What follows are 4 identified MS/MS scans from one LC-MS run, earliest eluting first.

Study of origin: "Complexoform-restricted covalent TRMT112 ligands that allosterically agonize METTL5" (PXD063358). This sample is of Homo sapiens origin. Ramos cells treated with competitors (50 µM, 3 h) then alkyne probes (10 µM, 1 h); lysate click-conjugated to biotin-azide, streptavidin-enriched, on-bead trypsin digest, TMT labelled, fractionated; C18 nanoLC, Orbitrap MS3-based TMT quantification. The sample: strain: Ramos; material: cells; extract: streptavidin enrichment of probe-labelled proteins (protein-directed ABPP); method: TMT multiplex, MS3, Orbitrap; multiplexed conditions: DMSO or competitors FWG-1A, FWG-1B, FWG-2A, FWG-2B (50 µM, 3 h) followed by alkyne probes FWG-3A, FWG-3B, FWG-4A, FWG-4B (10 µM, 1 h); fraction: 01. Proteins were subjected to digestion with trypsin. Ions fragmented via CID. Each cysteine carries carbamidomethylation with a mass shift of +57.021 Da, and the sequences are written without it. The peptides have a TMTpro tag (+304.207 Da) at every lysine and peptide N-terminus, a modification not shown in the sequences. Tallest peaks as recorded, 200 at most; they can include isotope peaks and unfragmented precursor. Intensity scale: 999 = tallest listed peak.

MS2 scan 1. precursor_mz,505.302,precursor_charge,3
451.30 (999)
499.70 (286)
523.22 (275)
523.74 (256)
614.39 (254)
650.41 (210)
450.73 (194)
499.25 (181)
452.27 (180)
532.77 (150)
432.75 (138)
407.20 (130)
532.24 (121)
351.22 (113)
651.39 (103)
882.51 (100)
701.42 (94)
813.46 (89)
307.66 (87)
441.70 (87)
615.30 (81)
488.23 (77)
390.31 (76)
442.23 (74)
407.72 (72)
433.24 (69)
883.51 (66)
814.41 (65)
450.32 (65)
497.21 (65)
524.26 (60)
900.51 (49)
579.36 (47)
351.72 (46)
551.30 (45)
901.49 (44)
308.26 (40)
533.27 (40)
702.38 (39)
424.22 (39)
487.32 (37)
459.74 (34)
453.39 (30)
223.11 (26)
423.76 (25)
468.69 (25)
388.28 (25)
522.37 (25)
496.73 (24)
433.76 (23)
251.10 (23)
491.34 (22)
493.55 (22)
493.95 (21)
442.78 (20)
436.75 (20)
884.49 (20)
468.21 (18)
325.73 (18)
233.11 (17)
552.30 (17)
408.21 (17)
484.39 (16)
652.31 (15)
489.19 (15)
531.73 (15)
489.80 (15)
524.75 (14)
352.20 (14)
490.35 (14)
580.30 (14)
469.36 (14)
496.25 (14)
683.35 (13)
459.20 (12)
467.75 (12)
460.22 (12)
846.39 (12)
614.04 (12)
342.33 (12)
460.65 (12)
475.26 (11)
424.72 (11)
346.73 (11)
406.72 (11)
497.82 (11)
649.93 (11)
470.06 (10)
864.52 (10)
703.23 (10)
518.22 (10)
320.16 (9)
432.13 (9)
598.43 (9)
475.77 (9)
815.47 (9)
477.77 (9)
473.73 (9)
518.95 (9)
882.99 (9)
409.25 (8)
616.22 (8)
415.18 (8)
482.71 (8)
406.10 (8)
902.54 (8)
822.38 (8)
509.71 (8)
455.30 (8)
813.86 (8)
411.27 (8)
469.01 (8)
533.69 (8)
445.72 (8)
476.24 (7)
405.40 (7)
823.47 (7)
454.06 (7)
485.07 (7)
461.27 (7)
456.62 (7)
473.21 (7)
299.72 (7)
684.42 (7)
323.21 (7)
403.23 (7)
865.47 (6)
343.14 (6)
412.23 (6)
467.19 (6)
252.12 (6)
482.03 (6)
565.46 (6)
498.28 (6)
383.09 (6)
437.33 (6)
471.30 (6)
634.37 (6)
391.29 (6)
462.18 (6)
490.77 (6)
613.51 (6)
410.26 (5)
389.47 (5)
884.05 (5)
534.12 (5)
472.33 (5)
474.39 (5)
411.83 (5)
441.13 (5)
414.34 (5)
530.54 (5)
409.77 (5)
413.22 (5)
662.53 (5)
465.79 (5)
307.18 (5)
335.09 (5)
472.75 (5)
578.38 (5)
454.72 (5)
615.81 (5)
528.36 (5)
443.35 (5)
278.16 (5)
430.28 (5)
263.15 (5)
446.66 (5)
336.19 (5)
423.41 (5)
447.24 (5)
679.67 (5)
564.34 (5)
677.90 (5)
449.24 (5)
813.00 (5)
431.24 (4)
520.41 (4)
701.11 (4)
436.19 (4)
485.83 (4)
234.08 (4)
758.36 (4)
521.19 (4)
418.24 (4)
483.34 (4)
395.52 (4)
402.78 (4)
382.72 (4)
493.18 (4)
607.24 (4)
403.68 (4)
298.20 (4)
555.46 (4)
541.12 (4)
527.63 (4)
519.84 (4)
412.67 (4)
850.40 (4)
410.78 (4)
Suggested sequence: FVVYSYK (prob. 0.98)
Formula: C62[13C]14H114N10[15N]4O17; Organism: Homo sapiens; Measured neutral mass: 1512.884 Da; Stretches of unproven order: Y6-K7
Assignments: 351.22 is y3++, 351.72 is y3++ M+1, 424.22 is y4-NH3++, 424.72 is y4-NH3++ M+1, 432.75 is y4++, 433.24 is y4++ M+1, 449.24 is internal VVYS, 452.27 is b1, 614.39 is y2, 650.41 is b3, 701.42 is y3, 813.46 is b4, 882.51 is b5-H2O, 883.51 is b5-H2O M+1, 900.51 is b5

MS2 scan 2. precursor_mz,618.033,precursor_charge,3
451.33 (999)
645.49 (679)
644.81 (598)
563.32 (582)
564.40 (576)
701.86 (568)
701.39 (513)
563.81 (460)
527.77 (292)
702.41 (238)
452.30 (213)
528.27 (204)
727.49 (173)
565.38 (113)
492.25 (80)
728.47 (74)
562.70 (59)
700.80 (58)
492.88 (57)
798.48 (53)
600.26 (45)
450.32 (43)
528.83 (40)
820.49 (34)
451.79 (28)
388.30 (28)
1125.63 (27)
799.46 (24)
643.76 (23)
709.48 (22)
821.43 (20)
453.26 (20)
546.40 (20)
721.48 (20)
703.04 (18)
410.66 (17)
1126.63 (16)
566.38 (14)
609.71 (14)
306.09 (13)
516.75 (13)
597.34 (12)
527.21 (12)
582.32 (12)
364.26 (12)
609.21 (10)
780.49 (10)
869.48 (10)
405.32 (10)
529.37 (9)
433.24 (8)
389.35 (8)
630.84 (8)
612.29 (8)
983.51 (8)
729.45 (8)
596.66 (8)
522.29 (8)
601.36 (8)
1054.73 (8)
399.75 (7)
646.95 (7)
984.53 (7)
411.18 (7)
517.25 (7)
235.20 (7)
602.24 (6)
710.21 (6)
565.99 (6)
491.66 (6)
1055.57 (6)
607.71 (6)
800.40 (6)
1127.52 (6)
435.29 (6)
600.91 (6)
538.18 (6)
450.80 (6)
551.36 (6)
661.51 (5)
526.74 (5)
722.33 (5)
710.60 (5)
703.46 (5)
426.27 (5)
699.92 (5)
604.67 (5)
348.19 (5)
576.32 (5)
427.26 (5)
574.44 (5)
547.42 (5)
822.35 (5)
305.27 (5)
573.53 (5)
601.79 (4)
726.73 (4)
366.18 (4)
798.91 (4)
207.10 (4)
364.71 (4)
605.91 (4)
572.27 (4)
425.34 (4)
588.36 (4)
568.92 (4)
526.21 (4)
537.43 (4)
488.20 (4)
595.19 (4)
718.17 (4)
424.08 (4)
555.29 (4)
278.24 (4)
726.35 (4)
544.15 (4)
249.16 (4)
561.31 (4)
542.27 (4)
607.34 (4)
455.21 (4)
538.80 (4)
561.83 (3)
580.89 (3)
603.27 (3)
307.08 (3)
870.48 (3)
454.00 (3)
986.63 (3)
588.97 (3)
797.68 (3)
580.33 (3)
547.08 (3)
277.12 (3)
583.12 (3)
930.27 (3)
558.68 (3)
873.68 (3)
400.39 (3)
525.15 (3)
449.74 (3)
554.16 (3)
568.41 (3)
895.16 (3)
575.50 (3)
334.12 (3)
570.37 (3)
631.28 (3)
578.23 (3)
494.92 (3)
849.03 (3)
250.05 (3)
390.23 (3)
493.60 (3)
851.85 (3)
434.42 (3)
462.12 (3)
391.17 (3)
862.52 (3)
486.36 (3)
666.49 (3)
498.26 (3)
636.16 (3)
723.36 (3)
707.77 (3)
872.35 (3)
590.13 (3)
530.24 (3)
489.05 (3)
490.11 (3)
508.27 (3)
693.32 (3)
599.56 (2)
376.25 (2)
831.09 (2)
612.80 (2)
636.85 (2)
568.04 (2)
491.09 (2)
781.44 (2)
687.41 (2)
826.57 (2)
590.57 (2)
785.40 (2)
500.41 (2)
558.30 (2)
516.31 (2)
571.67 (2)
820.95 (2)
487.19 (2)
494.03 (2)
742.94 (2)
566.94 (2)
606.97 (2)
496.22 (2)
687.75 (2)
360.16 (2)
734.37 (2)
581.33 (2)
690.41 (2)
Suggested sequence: YGPVVYAAYLK (prob. 0.99)
Formula: C78[13C]14H140N14[15N]4O21; Organism: Homo sapiens; Measured neutral mass: 1851.077 Da; Stretches of unproven order: Y1-V5
Assignments: 348.19 is internal AYL, 399.75 is y4++, 433.24 is internal VVYA, 435.29 is y5++, 451.33 is y1, 546.40 is y2-H2O, 564.40 is y2, 607.34 is y8-NH3++, 727.49 is y3, 780.49 is y4-H2O, 798.48 is y4, 820.49 is b5, 1125.63 is b8, 1126.63 is b8 M+1

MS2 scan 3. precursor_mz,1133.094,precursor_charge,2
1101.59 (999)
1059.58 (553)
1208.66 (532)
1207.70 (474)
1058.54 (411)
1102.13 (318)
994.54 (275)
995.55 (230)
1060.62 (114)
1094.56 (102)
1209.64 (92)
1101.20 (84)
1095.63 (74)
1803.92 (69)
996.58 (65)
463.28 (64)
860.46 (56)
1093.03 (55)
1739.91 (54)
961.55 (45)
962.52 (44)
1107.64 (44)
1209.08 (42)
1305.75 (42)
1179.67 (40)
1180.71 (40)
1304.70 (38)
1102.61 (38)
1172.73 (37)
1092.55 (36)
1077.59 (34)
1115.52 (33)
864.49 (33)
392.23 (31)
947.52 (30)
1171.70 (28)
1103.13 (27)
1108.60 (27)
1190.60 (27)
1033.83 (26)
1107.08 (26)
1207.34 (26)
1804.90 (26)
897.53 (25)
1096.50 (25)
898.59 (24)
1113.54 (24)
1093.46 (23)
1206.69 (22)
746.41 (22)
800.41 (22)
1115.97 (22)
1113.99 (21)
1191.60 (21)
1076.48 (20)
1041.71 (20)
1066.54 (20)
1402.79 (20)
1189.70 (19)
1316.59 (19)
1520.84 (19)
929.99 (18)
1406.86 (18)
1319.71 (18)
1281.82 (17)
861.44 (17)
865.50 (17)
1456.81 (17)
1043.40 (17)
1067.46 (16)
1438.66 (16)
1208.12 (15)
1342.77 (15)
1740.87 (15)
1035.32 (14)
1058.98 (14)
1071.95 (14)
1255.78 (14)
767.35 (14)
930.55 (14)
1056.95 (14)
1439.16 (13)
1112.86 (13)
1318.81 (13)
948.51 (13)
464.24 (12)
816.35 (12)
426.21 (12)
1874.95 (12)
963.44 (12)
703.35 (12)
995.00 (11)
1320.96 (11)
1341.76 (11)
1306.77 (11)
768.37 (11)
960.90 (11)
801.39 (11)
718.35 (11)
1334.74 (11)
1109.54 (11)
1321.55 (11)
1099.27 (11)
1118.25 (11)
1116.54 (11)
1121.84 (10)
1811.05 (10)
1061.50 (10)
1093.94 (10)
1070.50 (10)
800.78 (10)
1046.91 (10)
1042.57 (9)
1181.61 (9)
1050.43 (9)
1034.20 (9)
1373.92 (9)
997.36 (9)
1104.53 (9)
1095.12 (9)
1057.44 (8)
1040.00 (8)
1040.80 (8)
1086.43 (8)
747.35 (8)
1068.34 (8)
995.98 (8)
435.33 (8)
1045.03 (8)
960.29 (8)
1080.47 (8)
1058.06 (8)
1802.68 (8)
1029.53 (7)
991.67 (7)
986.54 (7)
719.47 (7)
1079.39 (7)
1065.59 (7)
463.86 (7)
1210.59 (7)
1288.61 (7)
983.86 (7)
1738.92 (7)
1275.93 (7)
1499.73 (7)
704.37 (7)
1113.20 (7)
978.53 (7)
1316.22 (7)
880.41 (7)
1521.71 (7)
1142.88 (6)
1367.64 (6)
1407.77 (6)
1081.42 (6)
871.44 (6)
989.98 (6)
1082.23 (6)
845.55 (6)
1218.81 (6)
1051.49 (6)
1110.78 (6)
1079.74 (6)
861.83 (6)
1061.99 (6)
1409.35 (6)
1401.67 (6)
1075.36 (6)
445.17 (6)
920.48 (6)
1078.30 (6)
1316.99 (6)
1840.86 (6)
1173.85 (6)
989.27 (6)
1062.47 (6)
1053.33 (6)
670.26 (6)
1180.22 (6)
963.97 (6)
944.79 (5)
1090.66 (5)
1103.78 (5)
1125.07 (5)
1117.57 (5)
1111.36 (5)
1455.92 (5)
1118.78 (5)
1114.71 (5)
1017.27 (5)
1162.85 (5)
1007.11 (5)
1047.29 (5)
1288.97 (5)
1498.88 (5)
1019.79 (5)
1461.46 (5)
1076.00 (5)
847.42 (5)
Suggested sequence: SAPWNSFLPPPPPM[+15.9949]PGPR (prob. 0.90)
Formula: C100[13C]7H158N24[15N]2O26S; Organism: Homo sapiens; Measured neutral mass: 2264.173 Da; Stretches of unproven order: P3-W4, P10-R18
Assignments: 392.23 is b1, 463.28 is b2, 703.35 is y13++, 746.41 is b4, 847.42 is y8-NH3, 860.46 is b5, 947.52 is b6, 948.51 is b6 M+1, 994.54 is y10-CH4SO, 995.55 is y10-CH4SO M+1, 1058.54 is y10, 1094.56 is b7, 1107.64 is y11-CH4SO, 1190.60 is b8-NH3, 1191.60 is b8-NH3 M+1, 1304.70 is b9, 1738.92 is y16-CH4SO

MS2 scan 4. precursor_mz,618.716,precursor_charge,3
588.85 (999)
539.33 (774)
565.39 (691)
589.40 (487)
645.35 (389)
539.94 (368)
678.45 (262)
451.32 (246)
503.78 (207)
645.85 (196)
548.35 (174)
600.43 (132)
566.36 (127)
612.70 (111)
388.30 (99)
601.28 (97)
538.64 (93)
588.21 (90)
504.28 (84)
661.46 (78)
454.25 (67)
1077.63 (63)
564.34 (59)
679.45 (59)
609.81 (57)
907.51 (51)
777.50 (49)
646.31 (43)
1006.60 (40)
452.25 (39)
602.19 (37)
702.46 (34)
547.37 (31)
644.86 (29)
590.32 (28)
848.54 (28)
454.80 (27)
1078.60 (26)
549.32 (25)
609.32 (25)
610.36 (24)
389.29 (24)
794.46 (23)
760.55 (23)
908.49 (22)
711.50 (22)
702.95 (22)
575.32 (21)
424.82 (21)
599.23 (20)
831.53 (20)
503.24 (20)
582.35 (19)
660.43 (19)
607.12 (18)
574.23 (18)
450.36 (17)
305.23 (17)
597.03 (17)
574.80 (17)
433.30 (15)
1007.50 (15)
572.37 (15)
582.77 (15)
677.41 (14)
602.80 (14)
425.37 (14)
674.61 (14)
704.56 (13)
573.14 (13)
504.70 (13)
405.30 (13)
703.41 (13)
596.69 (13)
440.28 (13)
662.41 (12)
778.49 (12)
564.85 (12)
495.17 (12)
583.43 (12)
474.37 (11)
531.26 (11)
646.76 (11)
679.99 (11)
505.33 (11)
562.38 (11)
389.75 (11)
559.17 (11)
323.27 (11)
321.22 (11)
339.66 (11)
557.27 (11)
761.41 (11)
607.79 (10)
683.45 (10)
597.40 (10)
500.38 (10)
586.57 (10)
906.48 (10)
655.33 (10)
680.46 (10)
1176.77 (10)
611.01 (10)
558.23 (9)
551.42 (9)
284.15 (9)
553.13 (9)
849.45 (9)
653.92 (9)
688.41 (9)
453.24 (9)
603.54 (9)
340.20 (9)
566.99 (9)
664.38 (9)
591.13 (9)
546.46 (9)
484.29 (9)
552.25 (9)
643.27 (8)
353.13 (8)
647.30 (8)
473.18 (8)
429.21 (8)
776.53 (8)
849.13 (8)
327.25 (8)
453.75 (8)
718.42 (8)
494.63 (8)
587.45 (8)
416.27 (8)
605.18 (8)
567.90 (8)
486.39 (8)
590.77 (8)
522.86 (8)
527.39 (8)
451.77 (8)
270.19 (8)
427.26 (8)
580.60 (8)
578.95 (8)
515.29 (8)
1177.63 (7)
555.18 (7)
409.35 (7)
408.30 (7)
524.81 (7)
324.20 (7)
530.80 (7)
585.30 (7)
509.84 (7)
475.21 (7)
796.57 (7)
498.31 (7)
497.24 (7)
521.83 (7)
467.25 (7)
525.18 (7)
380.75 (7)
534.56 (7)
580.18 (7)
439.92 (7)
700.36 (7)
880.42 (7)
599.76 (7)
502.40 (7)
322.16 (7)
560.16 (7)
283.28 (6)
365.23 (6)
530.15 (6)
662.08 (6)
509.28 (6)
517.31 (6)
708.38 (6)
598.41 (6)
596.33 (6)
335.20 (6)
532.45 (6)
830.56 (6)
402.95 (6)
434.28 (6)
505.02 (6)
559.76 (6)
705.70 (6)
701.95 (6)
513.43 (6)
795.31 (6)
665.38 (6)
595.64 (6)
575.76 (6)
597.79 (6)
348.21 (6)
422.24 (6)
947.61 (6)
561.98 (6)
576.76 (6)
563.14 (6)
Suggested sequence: VFENIVAVLNK (prob. 0.99)
Formula: C74[13C]14H146N16[15N]4O22; Organism: Homo sapiens; Measured neutral mass: 1853.126 Da; Stretches of unproven order: F2-N4
Assignments: 380.75 is y4-NH3++, 416.27 is y5-NH3++, 451.32 is y1, 484.29 is y10+++, 548.35 is y2-NH3, 565.39 is y2, 612.70 is parent-H2O+++, 662.41 is b3-H2O, 678.45 is y3, 679.45 is y3 M+1, 680.46 is y3 M+2, 777.50 is y4, 794.46 is b4, 831.53 is y5-NH3, 848.54 is y5, 907.51 is b5, 947.61 is y6, 1006.60 is b6, 1077.63 is b7